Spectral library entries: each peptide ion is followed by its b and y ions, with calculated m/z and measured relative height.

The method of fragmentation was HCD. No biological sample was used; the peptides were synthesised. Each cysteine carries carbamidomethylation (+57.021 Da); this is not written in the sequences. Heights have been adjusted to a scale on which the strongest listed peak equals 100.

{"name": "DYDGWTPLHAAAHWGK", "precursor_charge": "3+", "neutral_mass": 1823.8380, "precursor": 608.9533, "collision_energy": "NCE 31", "mzs": [147.113,204.134,279.098,390.214,394.124,439.225,451.146,495.767,527.273,544.293,594.817,598.310,669.347,716.368,738.273,740.384,773.881,877.443,990.527,1087.580], "intensities": [100.0,42.9,78.7,33.1,19.9,38.3,6.1,6.8,15.8,81.9,63.2,27.4,22.6,47.9,7.4,63.2,27.7,42.4,26.0,74.4], "ann": ["y1","y2","b2","y3","b3","y8(2+)","b4","y9(2+)","y4","y10(2+)","y11(2+)","y5","y6","y13(2+)","b6","y7","y14(2+)","y8","y9","y10"]}

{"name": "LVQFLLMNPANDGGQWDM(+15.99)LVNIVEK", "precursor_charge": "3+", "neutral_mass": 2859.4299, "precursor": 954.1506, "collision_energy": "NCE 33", "mzs": [147.113,213.160,276.155,341.218,375.224,601.371,602.351,701.419,714.455,814.503,951.457,1076.566,1262.645], "intensities": [45.8,25.4,62.0,72.5,70.1,49.3,100.0,37.6,28.1,31.7,34.5,42.7,55.3], "ann": ["y1","b2","y2","b3","y3","b5","y5","y6","b6","y7","y17(2+)","y9","y10"]}

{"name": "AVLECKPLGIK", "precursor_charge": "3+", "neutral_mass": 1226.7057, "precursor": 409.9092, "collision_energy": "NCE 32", "mzs": [147.113,171.113,260.197,264.181,284.197,317.218,328.229,408.244,413.239,430.302,456.255,472.765,527.355,529.307,578.842,655.450,701.365,798.418,815.481,911.502,944.523,1057.607], "intensities": [86.3,40.9,9.6,2.4,2.3,4.3,0.5,45.8,1.2,1.8,0.1,19.9,45.4,100.0,8.0,15.1,1.3,6.3,28.3,2.1,6.5,0.7], "ann": ["y1","b2","y2","y5(2+)","b3","y3","y6(2+)","y7(2+)","b4","y4","b8(2+)","y8(2+)","y5","y9(2+)","y10(2+)","y6","b6","b7","y7","b8","y8","y9"]}

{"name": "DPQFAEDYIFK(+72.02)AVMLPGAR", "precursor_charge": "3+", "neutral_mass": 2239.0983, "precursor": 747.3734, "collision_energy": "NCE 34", "mzs": [175.119,200.619,303.178,341.146,400.230,488.214,513.314,559.251,581.326,644.355,688.294,713.830,743.423,803.321,814.460,966.384,969.471,1014.576,1079.468,1161.645,1226.536], "intensities": [23.8,3.8,3.7,6.6,89.8,15.4,47.3,15.3,4.2,100.0,16.5,4.0,77.4,22.0,99.9,52.1,7.8,30.4,45.4,21.4,31.5], "ann": ["y1","y4(2+)","y3","b3","y4","b4","y5","b5","y10(2+)","y6","b6","b11(2+)","y7","b7","y8","b8","b16(2+)","y9","b9","y10","b10"]}

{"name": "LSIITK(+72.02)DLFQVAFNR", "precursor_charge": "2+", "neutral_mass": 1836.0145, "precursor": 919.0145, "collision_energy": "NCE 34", "mzs": [175.119,201.123,289.162,314.207,427.292,436.230,507.267,606.336,734.394,843.482,881.463,994.547,1109.574,1309.690,1410.738,1523.822], "intensities": [44.9,39.4,20.7,34.5,6.0,35.7,61.8,40.4,35.2,5.9,59.0,65.5,98.9,62.3,100.0,30.1], "ann": ["y1","b2","y2","b3","b4","y3","y4","y5","y6","b7","y7","y8","y9","y10","y11","y12"]}

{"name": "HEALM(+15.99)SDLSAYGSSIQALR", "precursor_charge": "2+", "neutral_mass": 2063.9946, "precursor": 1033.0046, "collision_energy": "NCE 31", "mzs": [175.119,267.109,288.203,338.146,451.230,487.299,598.265,646.285,685.297,687.415,734.376,774.447,800.324,831.468,853.888,913.408,994.532,1000.440,1065.569,1152.601,1265.685,1378.594,1380.712,1465.626,1467.744,1614.779,1727.863,1798.900,1890.890,1927.943], "intensities": [100.0,67.0,16.3,13.3,31.5,8.8,20.0,1.0,15.6,6.6,6.9,1.4,40.5,8.6,6.0,6.6,30.7,1.5,10.6,35.6,5.6,0.8,7.8,3.2,13.3,7.5,1.8,1.1,1.1,2.9], "ann": ["y1","b2","y2","b3","b4","y4","b5","b12(2+)","b6","y6","y14(2+)","y7","b7","y8","b16(2+)","b8","y9","b9","y10","y11","y12","b13","y13","b14","y14","y15","y16","y17","b18","y18"]}

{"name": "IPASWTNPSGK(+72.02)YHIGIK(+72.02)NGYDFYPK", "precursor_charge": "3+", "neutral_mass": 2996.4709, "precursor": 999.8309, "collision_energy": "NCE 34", "mzs": [147.113,211.144,244.166,282.181,369.213,407.229,554.297,555.293,743.882,832.388,841.420,889.409,1022.512,1114.555,1203.568,1222.598,1316.652,1358.656,1373.674,1374.669,1486.758], "intensities": [23.1,22.0,100.0,7.1,7.6,22.2,22.8,6.9,4.8,5.1,7.0,4.9,5.2,20.9,12.1,16.0,6.0,5.7,23.3,20.7,14.1], "ann": ["y1","b2","y2","b3","b4","y3","y4","b5","y12(2+)","y6","b15(2+)","y7","y16(2+)","y18(2+)","y9","b21(2+)","y10","y22(2+)","y11","b12","y12"]}

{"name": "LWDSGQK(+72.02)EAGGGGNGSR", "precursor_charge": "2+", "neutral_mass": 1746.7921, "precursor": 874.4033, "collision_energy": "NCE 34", "mzs": [175.119,262.151,300.171,319.172,415.198,433.215,490.237,531.252,547.258,604.280,661.301,687.310,732.338,861.381,1061.497,1189.556,1246.577,1333.609,1448.636], "intensities": [25.5,7.7,37.0,10.8,23.6,13.1,17.9,8.7,23.0,22.5,80.5,8.6,100.0,92.0,65.9,19.2,45.3,52.1,85.6], "ann": ["y1","y2","b2","y3","b3","y4","y5","y11(2+)","y6","y7","y8","b6","y9","y10","y11","y12","y13","y14","y15"]}

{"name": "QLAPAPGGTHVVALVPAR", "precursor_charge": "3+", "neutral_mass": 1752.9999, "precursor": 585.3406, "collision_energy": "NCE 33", "mzs": [175.119,242.150,313.187,343.209,410.240,442.277,481.301,555.361,588.846,626.398,637.372,672.891,721.417,725.467,756.936,824.535,961.594,1062.642,1176.685,1273.738,1344.775], "intensities": [19.6,18.2,14.8,16.9,3.4,7.5,2.8,9.9,5.3,30.7,100.0,13.2,23.8,40.8,14.7,18.6,8.6,4.0,3.2,9.6,4.4], "ann": ["y1","b2","b3","y3","b4","y4","y9(2+)","y5","y12(2+)","y6","y13(2+)","y14(2+)","y15(2+)","y7","y16(2+)","y8","y9","y10","y12","y13","y14"]}

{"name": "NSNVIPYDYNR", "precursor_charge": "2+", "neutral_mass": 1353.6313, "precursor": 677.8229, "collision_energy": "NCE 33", "mzs": [175.119,202.082,289.162,316.125,414.188,415.194,452.225,470.730,528.278,567.252,620.801,730.315,827.368,940.452,1039.521,1153.564,1240.596], "intensities": [5.8,27.4,1.1,22.4,2.7,24.9,16.4,0.4,1.8,2.6,0.3,2.8,100.0,30.2,7.7,4.8,0.4], "ann": ["y1","b2","y2","b3","y6(2+)","b4","y3","y7(2+)","b5","y4","y10(2+)","y5","y6","y7","y8","y9","y10"]}

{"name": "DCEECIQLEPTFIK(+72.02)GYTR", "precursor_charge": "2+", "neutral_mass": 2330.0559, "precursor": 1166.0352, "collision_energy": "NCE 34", "mzs": [175.119,276.167,439.230,496.251,696.367,809.452,956.520,1057.568,1154.620,1283.663,1396.747,1524.806,1637.890], "intensities": [10.9,3.4,2.0,13.3,14.0,8.1,4.6,3.3,100.0,40.7,27.7,25.9,8.1], "ann": ["y1","y2","y3","y4","y5","y6","y7","y8","y9","y10","y11","y12","y13"]}

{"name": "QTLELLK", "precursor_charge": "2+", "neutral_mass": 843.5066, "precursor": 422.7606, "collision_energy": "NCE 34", "mzs": [147.113,260.197,373.281,502.324,615.408,716.455], "intensities": [100.0,73.4,34.9,47.0,27.4,8.1], "ann": ["y1","y2","y3","y4","y5","y6"]}